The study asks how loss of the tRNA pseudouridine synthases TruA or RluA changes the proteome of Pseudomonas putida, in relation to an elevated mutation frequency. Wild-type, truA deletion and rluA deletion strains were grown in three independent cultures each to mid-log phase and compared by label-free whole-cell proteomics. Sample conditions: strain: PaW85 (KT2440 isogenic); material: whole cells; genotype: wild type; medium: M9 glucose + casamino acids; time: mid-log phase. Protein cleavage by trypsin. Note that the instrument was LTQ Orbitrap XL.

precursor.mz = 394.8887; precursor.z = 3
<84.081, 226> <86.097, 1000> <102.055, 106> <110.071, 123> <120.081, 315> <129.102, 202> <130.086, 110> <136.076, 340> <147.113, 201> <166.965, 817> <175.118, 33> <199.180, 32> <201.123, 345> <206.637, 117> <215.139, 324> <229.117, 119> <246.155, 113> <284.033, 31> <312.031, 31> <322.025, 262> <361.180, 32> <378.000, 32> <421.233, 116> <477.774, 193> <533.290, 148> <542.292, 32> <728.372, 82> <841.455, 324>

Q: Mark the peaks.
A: 147.113: y1 +K | 728.372: y5 | 841.455: y6 +L | 421.233: y6(2+) | 477.774: y7(2+) +I | 542.292: y8(2+) +E | 229.117: b2 +VE | 129.102: y1-H2O | 130.086: y1-NH3 | 533.290: y8-H2O(2+) | 201.123: a2 | 84.081: imm. K-NH3 | 86.097: imm. L/I | 102.055: imm. E | 120.081: imm. F | 136.076: imm. Y

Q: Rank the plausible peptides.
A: VEILDRYFK
P(correct): 99%
Lower-ranked matches: none found

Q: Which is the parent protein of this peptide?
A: Phosphomannomutase/phosphoglucomutase (algC, Q88C93), residues 153 to 161.

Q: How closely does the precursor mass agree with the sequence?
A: Theory gives m/z 394.8888; the error is then -0.2 ppm.

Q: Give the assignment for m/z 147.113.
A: Peak at m/z 147.113, assigned y1: the last residue (K), charge 1+.